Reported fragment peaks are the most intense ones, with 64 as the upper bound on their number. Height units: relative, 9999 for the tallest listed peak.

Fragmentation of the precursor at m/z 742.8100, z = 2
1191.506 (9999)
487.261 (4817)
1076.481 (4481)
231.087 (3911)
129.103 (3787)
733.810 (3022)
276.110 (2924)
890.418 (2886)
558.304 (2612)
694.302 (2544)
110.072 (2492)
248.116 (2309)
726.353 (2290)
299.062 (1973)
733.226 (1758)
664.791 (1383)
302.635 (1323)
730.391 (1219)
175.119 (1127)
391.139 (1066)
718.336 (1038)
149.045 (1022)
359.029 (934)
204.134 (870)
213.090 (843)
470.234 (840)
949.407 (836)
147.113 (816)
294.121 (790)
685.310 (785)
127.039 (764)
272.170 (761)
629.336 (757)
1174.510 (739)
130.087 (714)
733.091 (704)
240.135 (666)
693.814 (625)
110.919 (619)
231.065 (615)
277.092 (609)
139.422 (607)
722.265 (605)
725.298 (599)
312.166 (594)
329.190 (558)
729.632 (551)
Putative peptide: [Acetyl]-NHDGEC[Carbamidomethyl]TAAPTNR
Confidence: 99%
Other candidates: none
Modifications: acetylation on the N-terminus and carbamidomethylation on C6 | Mass error: -3.7 ppm | Intensity explained: 54% | Cleavages seen: 9 of 12 | Organism: Homo sapiens | Precursor neutral mass: 1483.605 Da
Peaks accounted for:
- 110.072: imm. H
- 175.119: y1
- 240.135: internal AAP
- 276.110: b2-18
- 277.092: b2-17
- 294.121: b2
- 391.139: b3-18
- 470.234: y4-17
- 487.261: y4
- 558.304: y5
- 629.336: y6
- 664.791: y12^2
- 730.391: y7
- 733.810: precursor-18^2
- 890.418: y8
- 1076.481: y10
- 1191.506: y11

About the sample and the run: The sample was sourced from Homo sapiens. Recorded for this sample: strain: OVISE; material: cultured cells; genotype: ARID1A mutant with tet-inducible wild-type ARID1A; treatment: vehicle (DMSO); time: 96 h; medium: RPMI 1640 with 10% fetal calf serum. The proteins were cleaved with trypsin. Which fragmentation method? HCD.